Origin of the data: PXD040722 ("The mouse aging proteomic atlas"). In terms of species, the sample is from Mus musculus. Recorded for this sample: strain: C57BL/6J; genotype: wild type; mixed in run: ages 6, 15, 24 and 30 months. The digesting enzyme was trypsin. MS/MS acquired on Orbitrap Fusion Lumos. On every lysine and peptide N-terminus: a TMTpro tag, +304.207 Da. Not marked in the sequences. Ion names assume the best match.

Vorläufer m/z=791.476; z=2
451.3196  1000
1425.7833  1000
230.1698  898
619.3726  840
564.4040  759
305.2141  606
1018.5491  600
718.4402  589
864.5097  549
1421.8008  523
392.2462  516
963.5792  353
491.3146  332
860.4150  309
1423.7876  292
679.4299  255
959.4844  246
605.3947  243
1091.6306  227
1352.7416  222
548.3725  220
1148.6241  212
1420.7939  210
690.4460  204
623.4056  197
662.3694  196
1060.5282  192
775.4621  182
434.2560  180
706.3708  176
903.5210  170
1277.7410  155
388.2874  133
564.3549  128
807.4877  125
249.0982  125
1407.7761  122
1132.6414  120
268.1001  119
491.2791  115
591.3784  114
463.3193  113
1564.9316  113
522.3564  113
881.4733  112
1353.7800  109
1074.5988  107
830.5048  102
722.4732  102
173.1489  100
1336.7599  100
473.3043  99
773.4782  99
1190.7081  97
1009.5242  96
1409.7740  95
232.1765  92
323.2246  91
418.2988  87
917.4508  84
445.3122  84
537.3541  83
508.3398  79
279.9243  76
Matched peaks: 451.3196: y1 +K, 564.4040: y2 +L, 679.4299: y3 +D, 807.4877: y4 +Q, 864.5097: y5 +G, 963.5792: y6 +V, 1091.6306: y7 +Q, 1190.7081: y8 +V, 392.2462: b1 +S, 491.3146: b2 +V, 619.3726: b3 +Q, 718.4402: b4 +V, 775.4621: b5 +G, 903.5210: b6 +Q, 1018.5491: b7 +D, 473.3043: b2-H2O, 463.3193: a2, 591.3784: a3, 690.4460: a4, 305.2141: whole tag
Best match: SVQVGQDLK (0.99)
Modifications: only the fixed ones | Theoretical neutral mass: 1580.9383 Da | Explained intensity: 48% | Backbone bonds with an ion: 8 of 8 | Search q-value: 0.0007 | Observed mass: 1580.937 Da | Peptide ends: one end was not made by the enzyme | Order not shown by the fragments: none